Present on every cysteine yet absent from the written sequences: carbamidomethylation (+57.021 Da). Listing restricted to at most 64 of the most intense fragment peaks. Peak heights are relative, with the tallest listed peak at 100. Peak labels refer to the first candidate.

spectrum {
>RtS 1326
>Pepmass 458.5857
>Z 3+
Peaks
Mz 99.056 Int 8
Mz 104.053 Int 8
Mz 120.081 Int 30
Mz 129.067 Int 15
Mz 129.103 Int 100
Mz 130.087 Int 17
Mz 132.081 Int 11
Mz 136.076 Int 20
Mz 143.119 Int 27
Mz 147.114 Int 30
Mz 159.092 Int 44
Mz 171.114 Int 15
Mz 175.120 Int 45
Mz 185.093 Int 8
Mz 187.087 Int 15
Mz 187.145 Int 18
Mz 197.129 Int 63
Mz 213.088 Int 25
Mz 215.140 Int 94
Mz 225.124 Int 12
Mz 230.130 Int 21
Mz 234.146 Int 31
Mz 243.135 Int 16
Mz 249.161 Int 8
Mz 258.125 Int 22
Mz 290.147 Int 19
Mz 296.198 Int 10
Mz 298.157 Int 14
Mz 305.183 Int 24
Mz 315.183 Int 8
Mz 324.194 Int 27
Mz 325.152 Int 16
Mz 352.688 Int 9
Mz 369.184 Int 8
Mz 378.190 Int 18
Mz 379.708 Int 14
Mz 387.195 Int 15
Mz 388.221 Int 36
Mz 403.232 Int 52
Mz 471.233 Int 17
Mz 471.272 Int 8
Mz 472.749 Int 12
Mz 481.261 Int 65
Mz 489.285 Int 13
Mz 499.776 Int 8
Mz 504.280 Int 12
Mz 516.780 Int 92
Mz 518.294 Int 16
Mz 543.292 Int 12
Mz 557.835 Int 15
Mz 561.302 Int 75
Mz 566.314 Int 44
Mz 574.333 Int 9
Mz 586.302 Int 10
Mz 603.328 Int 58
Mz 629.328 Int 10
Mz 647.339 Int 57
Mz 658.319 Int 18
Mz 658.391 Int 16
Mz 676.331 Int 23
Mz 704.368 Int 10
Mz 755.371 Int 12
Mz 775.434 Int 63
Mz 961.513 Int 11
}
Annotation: 147.114 -> y1+ +K, 234.146 -> y2+ +S, 305.183 -> y3+ +A, 518.294 -> y5+ +NV, 647.339 -> y6+ +E, 775.434 -> y7+ +K, 388.221 -> y7++, 961.513 -> y8+ +W, 481.261 -> y8++, 516.780 -> y9++ +A, 566.314 -> y10++ +V, 243.135 -> b2+ +EI, 129.103 -> y1-H2O+, 130.087 -> y1-NH3+, 629.328 -> y6-H2O+, 379.708 -> y7-NH3++, 472.749 -> y8-NH3++, 225.124 -> b2-H2O+, 324.194 -> b3-H2O+, 215.140 -> a2+, 143.119 -> internal VA-CO, 171.114 -> internal VA, 230.130 -> internal AW-CO, 258.125 -> internal AW, 315.183 -> internal WK, 159.092 -> imm(W)
Ranked matches: {"EIVAWKENVASK": "99%"}
Modified residues: none; Molecular formula: C62H100N16O19; Monoisotopic mass: 1372.7351 Da; Mass error: +0.1 ppm; Matched intensity: 55%; Bonds covered: 9 of 11; Neutral mass: 1372.735 Da; Stretches of unproven order: E1-I2, N8-V9
Probable co-eluting peptide: GGVKFNPDGTLDR, 3+, precursor 459.24. Ions: 175.120 -> y1+, 290.147 -> y2+, 403.232 -> y3+, 489.285 -> b5+, 504.280 -> y4+, 561.302 -> y5+, 603.328 -> b6+, 676.331 -> y6+

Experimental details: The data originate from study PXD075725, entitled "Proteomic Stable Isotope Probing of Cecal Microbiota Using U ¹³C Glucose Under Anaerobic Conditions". Recorded for this sample: organism: mouse cecal microbiota; treatment: 100% U-13C glucose labelling; medium: deoxygenated M9 medium with 0.3 g/L sodium thioglycolate; setting: anaerobic incubation. The digestion used trypsin. Mass spectrometer: Orbitrap Fusion Lumos. Fragmentation method: HCD.